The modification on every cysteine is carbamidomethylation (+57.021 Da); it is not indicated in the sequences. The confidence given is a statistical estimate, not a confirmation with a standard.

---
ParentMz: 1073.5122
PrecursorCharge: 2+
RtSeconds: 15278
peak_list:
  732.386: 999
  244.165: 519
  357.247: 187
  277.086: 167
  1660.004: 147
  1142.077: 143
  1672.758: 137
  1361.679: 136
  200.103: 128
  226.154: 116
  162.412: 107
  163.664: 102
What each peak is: 244.165 [y2 +PK] | 357.247 [y3 +L] | 732.386 [y6 +PYD] | 200.103 [b2 +AQ] | 226.154 [y2-H2O] | 277.086 [int(M(ox)E)]
Top hit: AQM(ox)EYFNTQTALPYDLPK, low

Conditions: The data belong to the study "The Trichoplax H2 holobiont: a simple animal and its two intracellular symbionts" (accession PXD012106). Species: Trichoplax sp. H2. Conditions of this sample: material: whole animals. Digest: trypsin. Run on Q Exactive, fragmented with HCD.